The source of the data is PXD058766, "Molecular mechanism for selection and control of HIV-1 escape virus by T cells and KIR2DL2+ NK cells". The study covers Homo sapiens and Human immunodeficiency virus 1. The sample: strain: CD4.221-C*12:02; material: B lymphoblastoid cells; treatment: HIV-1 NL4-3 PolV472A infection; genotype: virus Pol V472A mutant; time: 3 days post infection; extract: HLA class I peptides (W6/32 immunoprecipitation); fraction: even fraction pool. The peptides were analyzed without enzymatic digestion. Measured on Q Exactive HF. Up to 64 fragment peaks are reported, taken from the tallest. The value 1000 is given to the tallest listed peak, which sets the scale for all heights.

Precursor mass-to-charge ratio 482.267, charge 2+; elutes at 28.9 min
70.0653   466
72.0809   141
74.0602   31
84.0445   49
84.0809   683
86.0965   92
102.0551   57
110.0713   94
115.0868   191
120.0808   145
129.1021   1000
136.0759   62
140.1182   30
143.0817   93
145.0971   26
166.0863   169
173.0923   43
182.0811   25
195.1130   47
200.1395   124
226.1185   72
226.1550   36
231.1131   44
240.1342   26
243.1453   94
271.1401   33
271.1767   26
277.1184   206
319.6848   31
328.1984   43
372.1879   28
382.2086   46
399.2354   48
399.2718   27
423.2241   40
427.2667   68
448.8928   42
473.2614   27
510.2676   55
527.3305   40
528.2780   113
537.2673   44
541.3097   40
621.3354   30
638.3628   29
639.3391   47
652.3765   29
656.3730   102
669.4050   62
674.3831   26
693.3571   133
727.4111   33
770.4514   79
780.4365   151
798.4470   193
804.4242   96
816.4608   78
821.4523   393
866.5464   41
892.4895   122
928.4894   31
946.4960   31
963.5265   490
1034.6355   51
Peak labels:
- y1 +F, 166.0863
- y3 +KE, 423.2241
- y4 +N, 537.2673
- y6 +GV, 693.3571
- y7 +K, 821.4523
- y8 +A, 892.4895
- b2 +AA, 143.0817
- b3 +K, 271.1767
- b4 +G, 328.1984
- b5 +V, 427.2667
- b6 +N, 541.3097
- b7 +K, 669.4050
- b8 +E, 798.4470
- y2-18, 277.1184
- y7-17, 804.4242
- b7-17, 652.3765
- b8-18, 780.4365
- a2, 115.0868
- a5, 399.2718
- a8, 770.4514
- parent-18^2, 473.2614
- parent, 963.5265
- internal GVN, 271.1401
- internal NKE, 372.1879
- internal KGVN, 399.2354
- imm V, 72.0809
- imm E-18, 84.0445
- imm K-17, 84.0809
- imm E, 102.0551
- imm F, 120.0808
Ranking:
1. AAKGVNKEF, probability 99%
Modified residues: none
Formula: C43H70N12O13
Theoretical neutral mass: 962.5185 Da
Species: Homo sapiens